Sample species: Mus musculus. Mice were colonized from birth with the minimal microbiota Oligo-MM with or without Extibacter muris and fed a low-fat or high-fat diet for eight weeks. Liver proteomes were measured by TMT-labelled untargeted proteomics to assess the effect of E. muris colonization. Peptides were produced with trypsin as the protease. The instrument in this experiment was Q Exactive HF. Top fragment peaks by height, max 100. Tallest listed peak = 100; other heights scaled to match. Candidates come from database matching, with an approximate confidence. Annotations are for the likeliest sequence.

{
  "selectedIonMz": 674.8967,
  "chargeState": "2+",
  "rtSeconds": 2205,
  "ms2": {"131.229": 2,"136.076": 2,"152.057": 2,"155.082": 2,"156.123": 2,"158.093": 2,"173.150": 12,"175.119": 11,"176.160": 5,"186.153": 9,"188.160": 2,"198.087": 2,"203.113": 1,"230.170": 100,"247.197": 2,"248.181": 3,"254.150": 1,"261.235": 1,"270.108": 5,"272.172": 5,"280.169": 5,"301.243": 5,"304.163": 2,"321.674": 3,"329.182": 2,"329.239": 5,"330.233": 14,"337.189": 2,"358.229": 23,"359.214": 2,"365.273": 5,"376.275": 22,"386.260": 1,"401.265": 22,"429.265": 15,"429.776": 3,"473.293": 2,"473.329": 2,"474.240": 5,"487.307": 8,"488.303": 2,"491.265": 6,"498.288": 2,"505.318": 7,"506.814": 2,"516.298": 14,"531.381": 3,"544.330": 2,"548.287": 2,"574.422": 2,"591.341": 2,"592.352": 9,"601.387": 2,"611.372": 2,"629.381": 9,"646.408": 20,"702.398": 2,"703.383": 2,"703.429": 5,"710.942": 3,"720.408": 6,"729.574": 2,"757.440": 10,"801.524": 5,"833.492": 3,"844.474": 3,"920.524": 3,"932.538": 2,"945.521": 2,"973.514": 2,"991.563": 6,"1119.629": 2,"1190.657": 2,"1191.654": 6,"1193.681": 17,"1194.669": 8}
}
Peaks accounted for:
cleaved tag	230.170
int. SLQ	329.182
a1	330.233
b1	358.229
y1	376.275
b2	429.265
y2-H2O	487.307
a3	488.303
b3-H2O	498.288
y2	505.318
b3	516.298
y3	592.352
a4	601.387
b4-H2O	611.372
b4	629.381
y4-H2O	702.398
y4-NH3	703.383
y4	720.408
b5	757.440
y5	833.492
b6	844.474
y6	920.524
a7	945.521
b7	973.514
y7	991.563
Peptide matches:
  [+229.1629]-QASLQSEK[+229.1629]	very strong, 99%
Bond coverage: 7 of 7; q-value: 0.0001; Source protein: Melanoma inhibitory activity protein 2 (Mia2, Q91ZV0); Position in protein: 956-963; Precursor neutral mass: 1347.779 Da; Order not fixed by the main ion series: none